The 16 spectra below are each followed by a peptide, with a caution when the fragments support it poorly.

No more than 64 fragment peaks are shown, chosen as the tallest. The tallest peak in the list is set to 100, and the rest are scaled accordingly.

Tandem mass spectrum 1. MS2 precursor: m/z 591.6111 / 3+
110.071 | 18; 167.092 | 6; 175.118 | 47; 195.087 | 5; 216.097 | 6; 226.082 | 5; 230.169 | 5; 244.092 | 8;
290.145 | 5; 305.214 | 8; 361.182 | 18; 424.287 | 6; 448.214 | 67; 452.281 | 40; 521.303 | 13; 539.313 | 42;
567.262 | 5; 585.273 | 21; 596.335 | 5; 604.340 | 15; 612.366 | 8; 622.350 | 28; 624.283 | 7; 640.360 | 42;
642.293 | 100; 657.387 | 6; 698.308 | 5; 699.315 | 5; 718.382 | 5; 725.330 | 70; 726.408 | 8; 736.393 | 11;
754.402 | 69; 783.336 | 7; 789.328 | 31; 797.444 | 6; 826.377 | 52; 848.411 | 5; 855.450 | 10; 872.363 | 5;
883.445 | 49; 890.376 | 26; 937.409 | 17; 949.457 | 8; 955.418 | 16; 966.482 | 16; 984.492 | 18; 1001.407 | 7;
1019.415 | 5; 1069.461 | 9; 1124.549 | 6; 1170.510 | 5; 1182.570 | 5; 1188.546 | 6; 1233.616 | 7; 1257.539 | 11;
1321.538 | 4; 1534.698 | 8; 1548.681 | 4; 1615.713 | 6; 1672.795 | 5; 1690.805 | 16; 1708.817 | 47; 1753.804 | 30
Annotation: 110.071: immonium H | 167.092: int GH-CO | 175.118: y1 | 195.087: int GH | 216.097: y4-NH3++ | 226.082: int NE-H2O | 244.092: int NE | 290.145: y2 | 305.214: tag ion | 361.182: y3 | 424.287: a1 | 448.214: y4 | 452.281: b1 | 521.303: b2-H2O | 539.313: b2 | 567.262: y5-H2O | 585.273: y5 | 612.366: a3 | 622.350: b3-H2O | 624.283: y6-H2O | 640.360: b3 | 642.293: y6 | 698.308: b10-NH3++ | 725.330: y7-CH4SO | 726.408: a4 | 736.393: b4-H2O | 754.402: b4 | 789.328: y7 | 826.377: y8-CH4SO | 855.450: a5 | 872.363: y8-H2O | 883.445: b5 | 890.376: y8 | 955.418: y9-CH4SO | 966.482: b6-H2O | 984.492: b6 | 1001.407: y9-H2O | 1019.415: y9 | 1069.461: y10-CH4SO | 1124.549: b8-CH4SO | 1170.510: y11-CH4SO | 1188.546: b8 | 1257.539: y12-CH4SO | 1321.538: y12 | 1534.698: b12-CH4SO
Likeliest peptide: [TMTpro]-FSTNETM[Oxidation]GHSADR
Confidence: near certain, 99%
Other candidates: none found

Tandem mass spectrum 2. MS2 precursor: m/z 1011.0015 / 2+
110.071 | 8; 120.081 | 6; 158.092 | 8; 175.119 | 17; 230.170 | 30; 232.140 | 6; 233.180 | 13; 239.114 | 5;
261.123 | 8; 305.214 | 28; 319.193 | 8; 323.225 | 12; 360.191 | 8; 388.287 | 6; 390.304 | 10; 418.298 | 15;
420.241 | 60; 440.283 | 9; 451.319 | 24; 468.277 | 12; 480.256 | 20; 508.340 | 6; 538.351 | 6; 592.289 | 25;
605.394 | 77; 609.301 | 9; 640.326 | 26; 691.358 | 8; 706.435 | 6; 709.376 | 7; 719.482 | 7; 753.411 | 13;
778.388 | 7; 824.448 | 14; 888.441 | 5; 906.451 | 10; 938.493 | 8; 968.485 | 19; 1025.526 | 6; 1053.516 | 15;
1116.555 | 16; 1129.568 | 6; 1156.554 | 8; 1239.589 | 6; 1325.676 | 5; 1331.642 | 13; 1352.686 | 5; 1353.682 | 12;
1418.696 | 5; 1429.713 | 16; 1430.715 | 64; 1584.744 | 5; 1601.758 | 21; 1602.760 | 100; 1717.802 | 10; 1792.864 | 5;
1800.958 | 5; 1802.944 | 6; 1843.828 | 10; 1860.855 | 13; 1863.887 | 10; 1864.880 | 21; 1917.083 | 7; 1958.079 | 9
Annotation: 120.081: immonium F | 158.092: y1-NH3 | 175.119: y1 | 232.140: y2 | 305.214: tag ion | 360.191: int PYV | 420.241: b1 | 480.256: y4 | 592.289: b3 | 609.301: y5 | 691.358: b4 | 778.388: b5 | 888.441: b6-H2O | 906.451: b6 | 968.485: y8 | 1025.526: a7 | 1053.516: b7 | 1429.713: y12 | 1584.744: y14-NH3 | 1601.758: y14
Likeliest peptide: [TMTpro]-N[Deamidated]GDVSQFPYVEFTGR
Confidence: near certain, 99%
Other candidates: none found

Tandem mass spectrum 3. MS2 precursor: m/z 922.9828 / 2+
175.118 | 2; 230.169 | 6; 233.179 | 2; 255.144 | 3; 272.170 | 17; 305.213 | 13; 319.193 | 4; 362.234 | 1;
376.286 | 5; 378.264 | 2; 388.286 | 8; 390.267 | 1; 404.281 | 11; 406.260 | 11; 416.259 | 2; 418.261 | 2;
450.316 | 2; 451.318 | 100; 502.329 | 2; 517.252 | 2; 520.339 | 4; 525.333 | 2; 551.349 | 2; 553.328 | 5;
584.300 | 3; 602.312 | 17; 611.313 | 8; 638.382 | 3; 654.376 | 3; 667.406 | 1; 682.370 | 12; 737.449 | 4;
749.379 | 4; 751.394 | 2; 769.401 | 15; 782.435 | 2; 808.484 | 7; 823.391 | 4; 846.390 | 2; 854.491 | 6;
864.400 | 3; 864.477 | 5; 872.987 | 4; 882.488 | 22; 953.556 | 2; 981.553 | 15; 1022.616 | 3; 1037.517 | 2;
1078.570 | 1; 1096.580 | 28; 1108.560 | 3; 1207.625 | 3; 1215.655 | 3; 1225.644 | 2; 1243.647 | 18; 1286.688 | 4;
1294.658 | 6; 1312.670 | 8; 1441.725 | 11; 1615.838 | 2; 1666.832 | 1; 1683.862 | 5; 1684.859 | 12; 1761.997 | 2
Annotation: 305.213: tag ion | 378.264: a1 | 406.260: b1 | 451.318: y1 | 525.333: a2 | 553.328: b2 | 584.300: y2-H2O | 602.312: y2 | 654.376: a3 | 682.370: b3 | 749.379: y3 | 751.394: b4-H2O | 769.401: b4 | 846.390: y4-H2O | 854.491: a5 | 864.400: y4 | 864.477: b5-H2O | 882.488: b5 | 953.556: a6 | 981.553: b6 | 1078.570: b7-H2O | 1096.580: b7 | 1215.655: a8 | 1225.644: b8-H2O | 1243.647: b8
Likeliest peptide: [+304.2071]-TFESLVDFC[+47.9847]K[+304.2071]
Confidence: toss-up, 40%
Other candidates: none found

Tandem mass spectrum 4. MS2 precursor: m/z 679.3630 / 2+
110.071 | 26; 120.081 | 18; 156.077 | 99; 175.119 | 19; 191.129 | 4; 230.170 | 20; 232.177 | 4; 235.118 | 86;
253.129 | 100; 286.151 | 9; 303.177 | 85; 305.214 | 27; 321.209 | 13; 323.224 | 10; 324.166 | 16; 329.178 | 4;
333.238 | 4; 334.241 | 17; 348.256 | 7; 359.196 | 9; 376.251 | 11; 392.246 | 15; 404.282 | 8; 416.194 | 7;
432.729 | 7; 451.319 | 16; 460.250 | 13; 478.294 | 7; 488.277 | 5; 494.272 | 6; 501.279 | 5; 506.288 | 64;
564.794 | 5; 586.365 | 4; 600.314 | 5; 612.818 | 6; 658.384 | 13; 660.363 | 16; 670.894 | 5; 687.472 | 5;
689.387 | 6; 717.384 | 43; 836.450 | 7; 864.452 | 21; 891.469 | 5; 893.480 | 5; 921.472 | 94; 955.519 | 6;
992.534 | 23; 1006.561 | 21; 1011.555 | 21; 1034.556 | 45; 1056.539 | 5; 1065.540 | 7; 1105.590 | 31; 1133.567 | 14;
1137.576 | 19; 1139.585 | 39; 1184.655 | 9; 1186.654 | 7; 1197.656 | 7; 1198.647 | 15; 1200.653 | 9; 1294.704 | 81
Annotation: 110.071: immonium H | 120.081: immonium F | 156.077: y1 | 235.118: y2-H2O | 253.129: y2 | 305.214: tag ion | 324.166: y3 | 392.246: b1 | 416.194: int PGGFG | 478.294: a2 | 488.277: b2-H2O | 494.272: y5 | 506.288: b2 | 660.363: b4 | 689.387: a5 | 717.384: b5 | 864.452: b6 | 893.480: a7 | 921.472: b7 | 1006.561: a8 | 1034.556: b8 | 1105.590: b9
Likeliest peptide: [TMTpro]-SNPGGFGIAPH
Confidence: near certain, 99%
Other candidates: none found

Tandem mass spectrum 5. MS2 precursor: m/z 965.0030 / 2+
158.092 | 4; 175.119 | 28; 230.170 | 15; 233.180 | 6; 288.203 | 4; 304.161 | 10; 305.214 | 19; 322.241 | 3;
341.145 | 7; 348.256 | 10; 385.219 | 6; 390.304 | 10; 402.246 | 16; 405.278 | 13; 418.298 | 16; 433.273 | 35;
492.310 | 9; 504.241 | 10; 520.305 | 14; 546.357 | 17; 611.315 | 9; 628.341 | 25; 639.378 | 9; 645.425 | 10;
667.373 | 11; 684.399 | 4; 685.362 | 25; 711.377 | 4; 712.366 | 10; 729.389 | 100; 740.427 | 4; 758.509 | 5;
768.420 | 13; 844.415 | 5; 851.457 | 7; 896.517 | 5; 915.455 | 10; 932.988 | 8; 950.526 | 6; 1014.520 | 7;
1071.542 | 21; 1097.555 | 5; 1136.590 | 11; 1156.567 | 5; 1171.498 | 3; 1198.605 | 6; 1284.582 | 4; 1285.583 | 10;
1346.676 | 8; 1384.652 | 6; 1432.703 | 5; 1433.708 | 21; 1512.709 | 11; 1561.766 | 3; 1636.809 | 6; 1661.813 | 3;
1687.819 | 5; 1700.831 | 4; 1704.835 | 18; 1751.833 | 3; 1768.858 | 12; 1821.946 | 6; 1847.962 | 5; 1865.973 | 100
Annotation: 158.092: y1-NH3 | 175.119: y1 | 304.161: y2 | 305.214: tag ion | 390.304: a1 | 418.298: b1 | 504.241: y4 | 546.357: b2 | 645.425: b3 | 758.509: b4 | 1171.498: y10 | 1284.582: y11
Likeliest peptide: [TMTpro]-IQVLQQQAD[Dehydrated]DAEER
Confidence: long shot, 20%
Other candidates: [TMTpro]-IQVLQQQADD[Dehydrated]AEER (long shot, 15%)
The fragments leave the site open.

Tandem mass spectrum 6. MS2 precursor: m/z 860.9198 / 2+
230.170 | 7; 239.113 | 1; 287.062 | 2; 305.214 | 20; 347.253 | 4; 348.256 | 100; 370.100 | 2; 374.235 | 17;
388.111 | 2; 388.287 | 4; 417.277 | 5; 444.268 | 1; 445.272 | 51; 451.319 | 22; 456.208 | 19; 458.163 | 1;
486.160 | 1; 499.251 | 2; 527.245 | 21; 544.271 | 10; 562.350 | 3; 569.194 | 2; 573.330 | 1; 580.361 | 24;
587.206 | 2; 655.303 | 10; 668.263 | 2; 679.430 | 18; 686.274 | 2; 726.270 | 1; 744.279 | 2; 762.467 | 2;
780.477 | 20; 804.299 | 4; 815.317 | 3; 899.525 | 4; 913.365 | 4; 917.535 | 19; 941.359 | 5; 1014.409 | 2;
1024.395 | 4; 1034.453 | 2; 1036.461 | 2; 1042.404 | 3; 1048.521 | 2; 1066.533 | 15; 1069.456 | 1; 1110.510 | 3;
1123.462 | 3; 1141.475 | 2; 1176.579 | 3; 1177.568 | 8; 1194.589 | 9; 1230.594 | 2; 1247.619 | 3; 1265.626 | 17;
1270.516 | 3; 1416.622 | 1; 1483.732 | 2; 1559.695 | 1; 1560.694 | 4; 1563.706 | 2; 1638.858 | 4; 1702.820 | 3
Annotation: 239.113: int HT | 287.062: int C[+45.9877]H | 305.214: tag ion | 370.100: int C[+45.9877]HT-H2O | 388.111: int C[+45.9877]HT | 451.319: y1 | 456.208: b1 | 486.160: int AQC[+45.9877]H | 499.251: a2 | 527.245: b2 | 562.350: y2-H2O | 580.361: y2 | 655.303: b3 | 679.430: y3 | 762.467: y4-H2O | 780.477: y4 | 804.299: b4 | 899.525: y5-H2O | 913.365: a5 | 917.535: y5 | 941.359: b5 | 1014.409: a6 | 1024.395: b6-H2O | 1042.404: b6 | 1048.521: y6-H2O | 1066.533: y6 | 1123.462: b7-H2O | 1141.475: b7 | 1176.579: y7-H2O | 1177.568: y7-NH3 | 1194.589: y7 | 1247.619: y8-H2O | 1265.626: y8 | 1270.516: b8
Likeliest peptide: [+304.2071]-C[+47.9847]AQC[+45.9877]HTVEK[+304.2071]
Confidence: toss-up, 40%
Other candidates: none found

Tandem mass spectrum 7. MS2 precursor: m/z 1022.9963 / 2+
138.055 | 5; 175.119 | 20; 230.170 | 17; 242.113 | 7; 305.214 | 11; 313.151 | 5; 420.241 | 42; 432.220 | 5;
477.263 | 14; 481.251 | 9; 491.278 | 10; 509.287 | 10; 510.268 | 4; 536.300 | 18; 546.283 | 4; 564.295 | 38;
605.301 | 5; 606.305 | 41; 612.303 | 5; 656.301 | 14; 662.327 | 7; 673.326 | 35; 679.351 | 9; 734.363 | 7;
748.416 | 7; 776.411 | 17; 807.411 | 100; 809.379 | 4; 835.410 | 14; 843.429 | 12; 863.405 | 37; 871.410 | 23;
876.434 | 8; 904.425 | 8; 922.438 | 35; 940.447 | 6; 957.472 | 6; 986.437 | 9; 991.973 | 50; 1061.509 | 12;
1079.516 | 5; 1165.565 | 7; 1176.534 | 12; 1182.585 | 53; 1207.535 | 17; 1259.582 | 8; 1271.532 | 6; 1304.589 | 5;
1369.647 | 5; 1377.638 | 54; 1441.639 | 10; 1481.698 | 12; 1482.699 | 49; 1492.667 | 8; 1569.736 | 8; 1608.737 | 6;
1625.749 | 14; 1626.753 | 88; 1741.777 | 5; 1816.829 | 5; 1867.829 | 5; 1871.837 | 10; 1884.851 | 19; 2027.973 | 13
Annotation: 175.119: y1 | 242.113: int P[Oxidation]GA | 305.214: tag ion | 313.151: int P[Oxidation]GAA | 420.241: b1 | 432.220: y4 | 477.263: b2 | 510.268: int PGANGL | 536.300: a3 | 546.283: b3-H2O | 564.295: b3 | 656.301: y7-NH3 | 673.326: y7 | 734.363: b5 | 835.410: a6 | 843.429: y9 | 863.405: b6 | 940.447: y10-NH3 | 957.472: y10 | 1165.565: y13-NH3 | 1182.585: y13 | 1259.582: b11 | 1481.698: y16 | 1608.737: y18-NH3 | 1625.749: y18
Likeliest peptide: [TMTpro]-DGSP[Oxidation]GEPGANGLP[Oxidation]GAAGER
Confidence: likely, 75%
Other candidates: none found

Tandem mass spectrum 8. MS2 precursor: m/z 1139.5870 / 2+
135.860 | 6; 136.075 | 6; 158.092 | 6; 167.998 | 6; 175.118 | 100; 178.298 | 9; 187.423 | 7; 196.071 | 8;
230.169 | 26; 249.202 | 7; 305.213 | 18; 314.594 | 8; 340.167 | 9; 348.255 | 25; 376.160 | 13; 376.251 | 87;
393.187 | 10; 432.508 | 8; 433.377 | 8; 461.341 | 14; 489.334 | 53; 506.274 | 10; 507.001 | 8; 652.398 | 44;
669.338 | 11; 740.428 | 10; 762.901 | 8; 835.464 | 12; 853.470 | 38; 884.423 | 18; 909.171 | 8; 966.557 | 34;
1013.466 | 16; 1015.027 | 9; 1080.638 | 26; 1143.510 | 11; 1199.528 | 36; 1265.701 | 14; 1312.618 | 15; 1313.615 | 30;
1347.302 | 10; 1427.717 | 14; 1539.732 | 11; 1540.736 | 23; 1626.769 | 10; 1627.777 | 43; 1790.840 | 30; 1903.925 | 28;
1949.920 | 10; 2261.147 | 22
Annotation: 136.075: immonium Y | 158.092: y1-NH3 | 175.118: y1 | 305.213: tag ion | 348.255: a1 | 376.160: y2-NH3 | 376.251: b1 | 393.187: y2 | 461.341: a2 | 489.334: b2 | 506.274: y3 | 652.398: b3 | 669.338: y4 | 835.464: b5-H2O | 853.470: b5 | 884.423: y6 | 966.557: b6 | 1013.466: y7 | 1199.528: y9 | 1265.701: b9 | 1312.618: y10 | 1539.732: y12 | 1626.769: y13
Likeliest peptide: [TMTpro]-ALYSNILGEENTYLW[Dioxidation]R
Confidence: very likely, 90%
Other candidates: none found

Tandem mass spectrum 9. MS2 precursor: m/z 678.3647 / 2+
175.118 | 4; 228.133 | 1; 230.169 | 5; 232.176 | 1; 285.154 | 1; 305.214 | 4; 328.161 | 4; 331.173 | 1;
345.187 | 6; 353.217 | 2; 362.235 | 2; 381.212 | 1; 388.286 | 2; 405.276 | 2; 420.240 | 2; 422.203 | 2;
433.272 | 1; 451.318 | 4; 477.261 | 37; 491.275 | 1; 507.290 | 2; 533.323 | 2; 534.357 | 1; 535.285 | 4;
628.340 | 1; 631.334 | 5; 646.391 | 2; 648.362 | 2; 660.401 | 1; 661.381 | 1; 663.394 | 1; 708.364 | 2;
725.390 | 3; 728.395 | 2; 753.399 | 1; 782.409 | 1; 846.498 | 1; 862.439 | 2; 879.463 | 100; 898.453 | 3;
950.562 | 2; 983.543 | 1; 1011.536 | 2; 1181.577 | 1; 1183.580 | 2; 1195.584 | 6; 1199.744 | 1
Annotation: 175.118: y1 | 305.214: tag ion | 328.161: y3-NH3 | 345.187: y3 | 362.235: b1 | 381.212: int PP[Oxidation]GI | 422.203: int PGPP[Oxidation]G | 477.261: b2 | 535.285: int PGPP[Oxidation]GI | 628.340: y6 | 631.334: b4 | 708.364: y7-NH3 | 725.390: y7 | 728.395: b5 | 782.409: y8 | 862.439: y9-NH3 | 879.463: y9 | 898.453: b7 | 983.543: a8 | 1011.536: b8
Likeliest peptide: [TMTpro]-GDPGPP[Oxidation]GIP[Oxidation]GR
Confidence: likely, 75%
Other candidates: none found

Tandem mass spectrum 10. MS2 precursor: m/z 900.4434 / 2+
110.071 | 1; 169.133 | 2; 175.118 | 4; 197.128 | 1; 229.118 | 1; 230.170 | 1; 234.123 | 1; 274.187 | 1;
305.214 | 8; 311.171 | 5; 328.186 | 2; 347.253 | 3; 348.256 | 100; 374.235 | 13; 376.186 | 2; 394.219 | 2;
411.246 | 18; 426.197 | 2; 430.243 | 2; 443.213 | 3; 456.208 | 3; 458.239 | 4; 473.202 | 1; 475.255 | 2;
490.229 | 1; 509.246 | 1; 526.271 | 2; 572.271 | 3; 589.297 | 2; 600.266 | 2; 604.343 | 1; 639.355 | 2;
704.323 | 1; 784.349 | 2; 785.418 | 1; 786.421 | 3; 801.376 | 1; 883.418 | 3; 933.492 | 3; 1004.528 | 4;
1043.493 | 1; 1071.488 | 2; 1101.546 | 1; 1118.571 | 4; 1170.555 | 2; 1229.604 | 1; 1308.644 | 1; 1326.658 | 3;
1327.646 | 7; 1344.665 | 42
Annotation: 110.071: immonium H | 175.118: y1 | 274.187: y2 | 305.214: tag ion | 376.186: int FLD | 394.219: y3-NH3 | 411.246: y3 | 458.239: y7-H2O++ | 509.246: y4-NH3 | 526.271: y4 | 639.355: y5 | 786.421: y6 | 933.492: y7 | 1004.528: y8 | 1101.546: y9-NH3 | 1118.571: y9 | 1229.604: y10-H2O | 1326.658: y11-H2O | 1327.646: y11-NH3 | 1344.665: y11
Likeliest peptide: [+304.2071]-C[+45.9877]PENAFFLDHVR via the M+2 peak
Confidence: very likely, 90%
Other candidates: none found

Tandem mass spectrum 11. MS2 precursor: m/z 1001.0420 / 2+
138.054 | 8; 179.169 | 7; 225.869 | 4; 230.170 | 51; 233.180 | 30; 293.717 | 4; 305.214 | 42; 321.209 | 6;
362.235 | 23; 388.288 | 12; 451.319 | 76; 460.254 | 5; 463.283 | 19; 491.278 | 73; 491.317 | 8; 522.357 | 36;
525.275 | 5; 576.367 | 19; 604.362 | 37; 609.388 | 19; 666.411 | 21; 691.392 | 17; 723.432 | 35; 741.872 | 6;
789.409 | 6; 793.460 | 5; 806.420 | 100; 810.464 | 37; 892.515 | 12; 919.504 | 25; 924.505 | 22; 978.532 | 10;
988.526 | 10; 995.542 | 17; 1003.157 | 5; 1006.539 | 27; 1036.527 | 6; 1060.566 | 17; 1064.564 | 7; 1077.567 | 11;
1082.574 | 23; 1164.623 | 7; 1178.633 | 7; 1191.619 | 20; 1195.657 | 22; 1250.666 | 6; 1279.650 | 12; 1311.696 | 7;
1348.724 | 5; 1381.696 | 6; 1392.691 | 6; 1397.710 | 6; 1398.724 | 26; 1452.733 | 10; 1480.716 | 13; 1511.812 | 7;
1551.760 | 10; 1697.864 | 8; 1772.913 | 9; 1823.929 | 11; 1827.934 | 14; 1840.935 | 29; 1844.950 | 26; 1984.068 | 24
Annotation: 305.214: tag ion | 362.235: b1 | 451.319: y1 | 463.283: a2 | 491.278: b2 | 522.357: y2 | 576.367: a3 | 604.362: b3 | 609.388: y3 | 666.411: y4 | 691.392: b4 | 723.432: y5 | 806.420: b5 | 810.464: y6 | 919.504: b6 | 924.505: y7 | 988.526: b7-H2O | 995.542: y8 | 1006.539: b7 | 1064.564: y9-H2O | 1077.567: b8 | 1082.574: y9 | 1178.633: y10-NH3 | 1191.619: b9 | 1195.657: y10 | 1392.691: b12 | 1397.710: y12
Likeliest peptide: [TMTpro]-GEISDLSANSGGSAK[TMTpro]
Confidence: near certain, 99%
Other candidates: none found

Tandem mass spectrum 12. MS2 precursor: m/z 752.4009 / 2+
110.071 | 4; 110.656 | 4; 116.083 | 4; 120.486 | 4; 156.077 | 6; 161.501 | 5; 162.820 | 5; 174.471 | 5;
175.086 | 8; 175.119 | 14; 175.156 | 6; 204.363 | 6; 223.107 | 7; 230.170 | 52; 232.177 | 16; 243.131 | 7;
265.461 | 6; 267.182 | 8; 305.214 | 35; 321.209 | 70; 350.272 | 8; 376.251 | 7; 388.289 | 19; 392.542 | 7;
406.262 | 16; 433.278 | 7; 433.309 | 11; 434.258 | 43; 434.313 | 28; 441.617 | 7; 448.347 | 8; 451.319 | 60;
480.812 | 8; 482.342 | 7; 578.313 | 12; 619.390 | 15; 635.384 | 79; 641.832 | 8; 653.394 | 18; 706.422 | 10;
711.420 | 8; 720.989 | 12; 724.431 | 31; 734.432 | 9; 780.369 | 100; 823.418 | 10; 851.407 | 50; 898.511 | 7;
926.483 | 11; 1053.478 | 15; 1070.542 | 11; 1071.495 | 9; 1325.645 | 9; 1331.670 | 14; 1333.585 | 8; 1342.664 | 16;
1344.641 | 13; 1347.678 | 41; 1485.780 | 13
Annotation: 305.214: tag ion | 406.262: a1 | 433.309: y1-H2O | 434.258: b1 | 451.319: y1 | 578.313: b3 | 635.384: y2-H2O | 653.394: y2 | 706.422: y3-H2O | 724.431: y3 | 780.369: b5 | 851.407: b6 | 926.483: y5 | 1053.478: b7 | 1070.542: y7
Likeliest peptide: [TMTpro]-ESGSDAW[Oxidation]K[TMTpro]
Confidence: very likely, 90%
Other candidates: none found

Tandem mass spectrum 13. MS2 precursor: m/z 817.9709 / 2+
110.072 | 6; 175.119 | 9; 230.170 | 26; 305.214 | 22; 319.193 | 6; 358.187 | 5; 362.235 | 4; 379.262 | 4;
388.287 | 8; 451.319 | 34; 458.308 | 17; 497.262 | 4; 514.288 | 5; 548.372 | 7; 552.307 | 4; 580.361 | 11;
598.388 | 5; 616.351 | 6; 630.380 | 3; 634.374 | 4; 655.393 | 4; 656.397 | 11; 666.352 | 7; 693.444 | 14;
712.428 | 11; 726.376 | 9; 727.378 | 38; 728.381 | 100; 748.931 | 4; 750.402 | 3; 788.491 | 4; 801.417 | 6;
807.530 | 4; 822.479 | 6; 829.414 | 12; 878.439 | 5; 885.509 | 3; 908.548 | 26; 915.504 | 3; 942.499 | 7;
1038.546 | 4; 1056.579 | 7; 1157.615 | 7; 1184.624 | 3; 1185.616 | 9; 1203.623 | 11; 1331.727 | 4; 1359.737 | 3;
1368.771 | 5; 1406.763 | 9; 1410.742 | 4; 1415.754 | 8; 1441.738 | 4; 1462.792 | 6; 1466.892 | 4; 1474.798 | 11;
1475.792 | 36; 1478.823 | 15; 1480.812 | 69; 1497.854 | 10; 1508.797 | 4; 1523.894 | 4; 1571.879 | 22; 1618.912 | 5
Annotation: 305.214: tag ion | 362.235: b1 | 451.319: y1 | 552.307: b2 | 580.361: y2 | 666.352: b3 | 693.444: y3 | 801.417: a4 | 829.414: b4 | 942.499: b5 | 1038.546: b6-NH3 | 1184.624: b7
Likeliest peptide: [TMTpro]-GW[Trp->Kynurenin]NYILEK[TMTpro]
Confidence: toss-up, 40%
Other candidates: none found

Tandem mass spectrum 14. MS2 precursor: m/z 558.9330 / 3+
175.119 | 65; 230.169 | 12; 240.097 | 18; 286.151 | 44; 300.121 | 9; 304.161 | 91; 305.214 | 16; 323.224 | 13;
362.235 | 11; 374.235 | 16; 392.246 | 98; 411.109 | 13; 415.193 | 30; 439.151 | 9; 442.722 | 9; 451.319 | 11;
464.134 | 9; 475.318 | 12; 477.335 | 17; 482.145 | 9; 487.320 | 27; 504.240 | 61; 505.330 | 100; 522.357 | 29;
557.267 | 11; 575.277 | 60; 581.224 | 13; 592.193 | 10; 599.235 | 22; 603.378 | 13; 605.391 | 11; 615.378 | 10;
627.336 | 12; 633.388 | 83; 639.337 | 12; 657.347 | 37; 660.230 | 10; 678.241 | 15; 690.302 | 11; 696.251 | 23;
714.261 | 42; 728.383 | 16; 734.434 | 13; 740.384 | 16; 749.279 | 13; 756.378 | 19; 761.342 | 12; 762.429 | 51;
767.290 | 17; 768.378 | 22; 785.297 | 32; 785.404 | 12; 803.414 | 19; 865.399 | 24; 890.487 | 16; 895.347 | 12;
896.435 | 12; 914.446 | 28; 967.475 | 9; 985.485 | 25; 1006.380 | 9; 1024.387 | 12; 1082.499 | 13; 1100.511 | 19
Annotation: -
Likeliest peptide: unidentified

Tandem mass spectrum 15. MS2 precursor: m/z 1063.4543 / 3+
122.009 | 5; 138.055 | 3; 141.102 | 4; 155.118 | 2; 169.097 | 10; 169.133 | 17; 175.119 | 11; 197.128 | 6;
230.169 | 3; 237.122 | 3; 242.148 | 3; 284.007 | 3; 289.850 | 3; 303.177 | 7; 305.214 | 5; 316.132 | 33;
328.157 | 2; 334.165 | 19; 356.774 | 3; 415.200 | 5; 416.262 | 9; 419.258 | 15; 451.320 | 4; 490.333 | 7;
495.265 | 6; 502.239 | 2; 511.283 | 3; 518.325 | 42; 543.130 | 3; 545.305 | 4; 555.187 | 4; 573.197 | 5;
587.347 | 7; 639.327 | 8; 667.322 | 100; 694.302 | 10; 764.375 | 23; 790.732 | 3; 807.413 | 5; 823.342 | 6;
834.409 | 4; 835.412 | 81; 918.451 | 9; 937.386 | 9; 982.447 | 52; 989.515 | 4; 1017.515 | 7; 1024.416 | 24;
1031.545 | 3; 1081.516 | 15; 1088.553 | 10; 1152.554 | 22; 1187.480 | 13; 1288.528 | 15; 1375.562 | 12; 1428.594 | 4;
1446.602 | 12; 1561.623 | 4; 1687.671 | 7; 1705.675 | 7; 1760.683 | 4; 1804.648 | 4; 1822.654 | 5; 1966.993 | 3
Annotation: 141.102: int PA-CO | 169.097: int PA | 169.133: int PV-CO | 175.119: y1 | 197.128: int PV | 242.148: int LQ | 303.177: y2 | 305.214: tag ion | 416.262: y3 | 419.258: b1 | 490.333: a2 | 518.325: b2 | 545.305: y4 | 639.327: a3 | 667.322: b3 | 694.302: y5 | 764.375: b4 | 807.413: a5 | 823.342: y6 | 835.412: b5 | 937.386: y7 | 1024.416: y8 | 1187.480: y9 | 1288.528: y10 | 1375.562: y11 | 1428.594: y12-H2O | 1446.602: y12 | 1561.623: y13 | 1687.671: y15-H2O | 1705.675: y15
Likeliest peptide: [+304.2071]-NVC[+45.9877]PAMVAPVC[+45.9877]GSDASTYSNEC[+45.9877]ELQR via the M+2 peak
Confidence: very likely, 90%
Other candidates: none found

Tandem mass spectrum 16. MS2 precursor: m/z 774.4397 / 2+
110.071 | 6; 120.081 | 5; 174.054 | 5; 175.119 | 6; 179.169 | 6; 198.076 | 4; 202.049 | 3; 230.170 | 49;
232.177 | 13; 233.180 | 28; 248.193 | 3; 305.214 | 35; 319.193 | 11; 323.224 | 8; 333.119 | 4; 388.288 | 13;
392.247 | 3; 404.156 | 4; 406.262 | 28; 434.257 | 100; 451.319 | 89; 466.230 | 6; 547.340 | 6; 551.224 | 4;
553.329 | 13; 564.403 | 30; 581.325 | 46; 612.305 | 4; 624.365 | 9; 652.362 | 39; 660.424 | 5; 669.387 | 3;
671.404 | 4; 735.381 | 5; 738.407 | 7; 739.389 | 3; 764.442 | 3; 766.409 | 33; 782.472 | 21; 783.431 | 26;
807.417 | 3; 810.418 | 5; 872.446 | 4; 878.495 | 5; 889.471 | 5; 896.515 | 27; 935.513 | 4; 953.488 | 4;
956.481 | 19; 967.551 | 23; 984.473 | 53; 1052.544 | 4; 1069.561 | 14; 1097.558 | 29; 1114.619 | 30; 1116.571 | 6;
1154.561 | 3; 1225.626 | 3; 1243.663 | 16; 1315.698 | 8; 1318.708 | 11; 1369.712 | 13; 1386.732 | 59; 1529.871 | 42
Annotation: 120.081: immonium F | 305.214: tag ion | 333.119: int NW[Dioxidation] | 404.156: int ANW[Dioxidation] | 406.262: a1 | 434.257: b1 | 451.319: y1 | 551.224: int FANW[Dioxidation] | 553.329: a2 | 564.403: y2 | 581.325: b2 | 624.365: a3 | 652.362: b3 | 738.407: a4 | 766.409: b4 | 782.472: y3 | 896.515: y4 | 956.481: a5 | 967.551: y5 | 984.473: b5 | 1069.561: a6 | 1097.558: b6 | 1114.619: y6
Likeliest peptide: [TMTpro]-EFANW[Dioxidation]LK[TMTpro]
Confidence: very likely, 90%
Other candidates: none found

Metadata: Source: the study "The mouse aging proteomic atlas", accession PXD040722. Material from Mus musculus was analysed. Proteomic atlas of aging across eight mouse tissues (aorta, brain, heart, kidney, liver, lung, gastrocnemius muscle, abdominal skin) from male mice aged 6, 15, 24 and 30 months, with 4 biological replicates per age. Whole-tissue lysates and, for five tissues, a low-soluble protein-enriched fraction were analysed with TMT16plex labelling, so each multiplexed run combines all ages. Tissue pulverised in liquid nitrogen; whole-tissue lysate in Laemmli buffer or low-soluble fraction after SDS/water washes; S-Trap trypsin digestion, TMT16plex labelling, high-pH RP fractionation; nano-LC C18 on Orbitrap Fusion Lumos, positive DDA. Proteins were proteolysed with trypsin. The mass spectrometer used for acquisition was Orbitrap Fusion Lumos.